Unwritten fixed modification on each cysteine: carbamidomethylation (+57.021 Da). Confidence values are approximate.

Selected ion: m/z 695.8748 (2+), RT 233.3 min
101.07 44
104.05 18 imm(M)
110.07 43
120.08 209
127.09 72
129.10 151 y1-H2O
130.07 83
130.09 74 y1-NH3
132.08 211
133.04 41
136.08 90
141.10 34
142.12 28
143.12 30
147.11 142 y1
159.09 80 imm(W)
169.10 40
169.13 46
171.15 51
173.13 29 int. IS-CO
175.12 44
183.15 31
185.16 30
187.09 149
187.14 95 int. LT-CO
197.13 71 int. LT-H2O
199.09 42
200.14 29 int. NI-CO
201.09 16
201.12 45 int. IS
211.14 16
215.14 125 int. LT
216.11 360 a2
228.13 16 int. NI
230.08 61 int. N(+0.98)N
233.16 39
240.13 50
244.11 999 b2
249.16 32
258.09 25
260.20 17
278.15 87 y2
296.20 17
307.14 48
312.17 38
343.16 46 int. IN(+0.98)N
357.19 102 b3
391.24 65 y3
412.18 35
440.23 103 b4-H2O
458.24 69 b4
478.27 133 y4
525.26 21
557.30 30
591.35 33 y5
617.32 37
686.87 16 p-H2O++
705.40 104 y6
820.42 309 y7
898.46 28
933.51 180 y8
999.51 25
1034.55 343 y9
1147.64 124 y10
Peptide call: GWLTIN(+0.98)NISLMK [fairly confident, 95%]
Elemental formula: C63H103N15O18S | Theoretical neutral mass: 1389.7326 Da | Precursor error: +1.7 ppm | Matched intensity: 69% | Bonds covered: 10 of 11 | From protein: Dynamin-2 (DNM2, P50570) | Order taken from the database: G1-W2

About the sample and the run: The sample was obtained from Homo sapiens. Conditions of this sample: strain: LoVo. Proteolytic enzyme: trypsin. Frag. method: HCD.